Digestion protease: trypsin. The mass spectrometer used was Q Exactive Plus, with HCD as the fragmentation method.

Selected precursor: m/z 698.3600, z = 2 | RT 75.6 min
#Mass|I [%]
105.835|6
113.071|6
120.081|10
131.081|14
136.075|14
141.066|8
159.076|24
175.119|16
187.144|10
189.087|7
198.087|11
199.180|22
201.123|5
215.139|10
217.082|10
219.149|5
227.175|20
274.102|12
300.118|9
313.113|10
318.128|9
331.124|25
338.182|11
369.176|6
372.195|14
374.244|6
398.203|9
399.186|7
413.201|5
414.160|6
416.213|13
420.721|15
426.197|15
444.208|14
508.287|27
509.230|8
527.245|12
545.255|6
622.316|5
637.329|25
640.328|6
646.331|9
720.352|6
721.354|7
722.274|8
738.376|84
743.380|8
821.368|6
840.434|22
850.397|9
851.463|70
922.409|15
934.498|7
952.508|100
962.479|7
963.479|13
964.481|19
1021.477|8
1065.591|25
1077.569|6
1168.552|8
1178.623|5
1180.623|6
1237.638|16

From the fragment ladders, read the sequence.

From precursor m/z 698.3600 and charge 2+, the neutral mass comes to 1394.705 Da.

y series (read from the C-terminus; start 19.018, water plus a proton):
y1 175.119: +156.101 = R
y2 338.182: +163.063 = Y
y4 508.287: +170.105 = a gap that fits A + V, or G + L/I (order open)
y5 637.329: +129.042 = E
y6 738.376: +101.047 = T
y7 851.463: +113.087 = L/I
y8 952.508: +101.045 = T
y9 1065.591: +113.083 = L/I
y10 1180.623: +115.032 = D
y11 1237.638: +57.015 = G
Subtract the last y ion from the whole peptide (MH+): 158.07 = a gap that fits A + S, or G + T (order open)

b series, N-terminal residue first, counted from a proton (1.007):
b2 159.076: +158.069 = a gap that fits A + S, or G + T (order open)
b4 331.124: +172.048 = a gap that fits D + G (order open)
b5 444.208: +113.084 = L/I
b6 545.255: +101.047 = T

These steps get as far as {158.069}GDLTLTE{170.105}YR, leaving the gaps open. Leu and Ile weigh the same, so both are written L.

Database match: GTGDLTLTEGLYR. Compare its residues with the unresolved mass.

GT accounts for the 158.069 gap (calc. 158.069).
GL accounts for the 170.105 gap (calc. 170.106).
The whole peptide comes to 1394.704 Da, against 1394.705 measured.

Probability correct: 99%
Peaks accounted for: y1 (175.119); y2 (338.182); y4 (508.287); y5 (637.329); y6 (738.376); y7 (851.463); y8 (952.508); y9 (1065.591); y10 (1180.623); y11 (1237.638); b2 (159.076); b4 (331.124); b5 (444.208); b6 (545.255); y6-NH3 (721.354); y8-H2O (934.498); b2-H2O (141.066); b3-H2O (198.087); b4-H2O (313.113); b5-H2O (426.197); b6-H2O (527.245); b7-H2O (640.328); a2 (131.081); a5 (416.213); internal LT-CO (187.144); internal LT (215.139); internal TGD (274.102); imm. Y (136.075)